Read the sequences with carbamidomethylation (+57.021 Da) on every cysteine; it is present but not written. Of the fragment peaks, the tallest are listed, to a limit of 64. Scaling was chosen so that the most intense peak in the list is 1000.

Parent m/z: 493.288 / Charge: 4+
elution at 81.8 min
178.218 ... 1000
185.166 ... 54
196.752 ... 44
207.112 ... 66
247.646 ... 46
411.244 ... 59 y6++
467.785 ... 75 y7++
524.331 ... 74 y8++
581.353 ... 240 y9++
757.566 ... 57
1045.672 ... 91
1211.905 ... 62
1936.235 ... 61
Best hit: LPAADVK[+114.0429]NIIFFVRPR
Confidence: 90%
Could also be: none in contention
Chemical formula: C92H148N26O22; Theoretical neutral mass: 1969.1262 Da; Bonds covered: 4 of 15; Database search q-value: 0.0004; Protein: Vacuolar protein sorting-associated protein 33A (VPS33A, Q96AX1); Protein positions: 71-86; Organism: Homo sapiens; Residues whose order the peaks leave open: L1-K7, F11-R16

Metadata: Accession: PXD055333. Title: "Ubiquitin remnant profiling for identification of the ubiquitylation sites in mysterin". Organism: Homo sapiens. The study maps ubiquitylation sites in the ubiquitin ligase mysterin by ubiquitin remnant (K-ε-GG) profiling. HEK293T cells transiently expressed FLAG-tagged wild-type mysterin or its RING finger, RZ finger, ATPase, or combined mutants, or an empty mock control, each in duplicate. Sample details: strain: HEK293T; material: cells; genotype: mysterin RING finger mutant (H4014N) overexpression; extract: K-ε-GG ubiquitin remnant peptide enrichment. Peptides were produced with trypsin as the protease. Instrument: Orbitrap Fusion Lumos, HCD.